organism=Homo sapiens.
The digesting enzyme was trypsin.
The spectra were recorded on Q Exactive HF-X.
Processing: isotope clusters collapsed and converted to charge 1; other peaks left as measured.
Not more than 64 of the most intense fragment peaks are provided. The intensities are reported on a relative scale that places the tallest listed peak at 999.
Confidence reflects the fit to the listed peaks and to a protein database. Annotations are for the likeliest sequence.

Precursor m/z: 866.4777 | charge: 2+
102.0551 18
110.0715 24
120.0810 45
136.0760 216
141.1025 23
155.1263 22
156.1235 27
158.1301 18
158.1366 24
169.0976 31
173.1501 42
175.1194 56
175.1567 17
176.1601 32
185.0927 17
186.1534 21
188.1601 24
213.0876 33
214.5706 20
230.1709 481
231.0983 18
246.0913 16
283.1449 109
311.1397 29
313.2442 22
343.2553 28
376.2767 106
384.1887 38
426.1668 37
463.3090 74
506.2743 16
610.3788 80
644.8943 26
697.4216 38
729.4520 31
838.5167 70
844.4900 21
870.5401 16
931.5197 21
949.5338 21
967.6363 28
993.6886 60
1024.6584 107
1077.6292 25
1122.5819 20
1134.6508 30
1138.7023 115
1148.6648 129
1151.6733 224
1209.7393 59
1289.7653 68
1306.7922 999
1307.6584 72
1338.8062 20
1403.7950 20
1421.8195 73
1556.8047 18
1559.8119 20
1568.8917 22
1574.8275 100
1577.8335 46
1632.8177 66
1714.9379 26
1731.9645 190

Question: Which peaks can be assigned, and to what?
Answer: 376.2767 y1 +K(+229.16); 463.3090 y2 +S; 610.3788 y3 +F; 967.6363 y4 +K(+229.16); 1024.6584 y5 +G; 1138.7023 y6 +N; 1209.7393 y7 +A; 1306.7922 y8 +P; 1421.8195 y9 +D; 1568.8917 y10 +F; 311.1397 b2 +YF; 426.1668 b3 +D; 1122.5819 b8; 1289.7653 y8-NH3; 644.8943 y8-H2O++; 283.1449 a2; 141.1025 int(PA-CO); 169.0976 int(PA); 185.0927 int(DP-CO); 213.0876 int(DP); 697.4216 int(PANGK(+229.16)); 844.4900 int(PANGK(+229.16)F); 120.0810 imm(F); 136.0760 imm(Y); 230.1709 intact tag

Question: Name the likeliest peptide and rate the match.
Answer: YFDPANGK(+229.16)FSK(+229.16)
Estimated probability: 99%

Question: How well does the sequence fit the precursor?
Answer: The calculated m/z comes out at 866.4772, for an error of +0.6 ppm.

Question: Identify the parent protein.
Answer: Elongation factor 2 (EEF2, P13639), residues 265 to 275.